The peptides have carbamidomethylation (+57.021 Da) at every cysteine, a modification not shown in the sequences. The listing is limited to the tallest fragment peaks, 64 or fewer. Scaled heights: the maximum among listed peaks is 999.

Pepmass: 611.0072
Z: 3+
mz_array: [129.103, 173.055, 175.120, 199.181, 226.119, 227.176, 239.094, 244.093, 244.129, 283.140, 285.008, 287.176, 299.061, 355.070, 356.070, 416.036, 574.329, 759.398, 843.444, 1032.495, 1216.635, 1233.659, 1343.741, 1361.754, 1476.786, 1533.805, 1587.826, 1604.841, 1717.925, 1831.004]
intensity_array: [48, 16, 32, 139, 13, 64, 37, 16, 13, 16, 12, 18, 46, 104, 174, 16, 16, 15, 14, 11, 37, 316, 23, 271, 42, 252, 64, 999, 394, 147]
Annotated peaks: 175.12 = y1, 287.18 = y4(2+), 1233.66 = y10, 1361.75 = y11, 1476.79 = y12, 1533.81 = y13, 1604.84 = y14, 1717.93 = y15, 227.18 = b2, 1216.64 = y10-17, 1343.74 = y11-18, 1587.83 = y14-17, 199.18 = a2, 1831.00 = precursor, 173.06 = int. GD, 244.09 = int. AGD, 244.13 = int. DK
Peptide call: ILAGDKPYITADELRR, probability 99%
Molecular formula: C81H135N23O25
Precursor error: -0.1 ppm
Residues the ladder does not order: P7-D12, E13-R15

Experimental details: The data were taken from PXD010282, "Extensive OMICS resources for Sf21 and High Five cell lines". Organisms in this study: Spodoptera frugiperda and Trichoplusia ni. The protease used was trypsin. Fragments with a clear isotope pattern were recalculated as singly charged ions.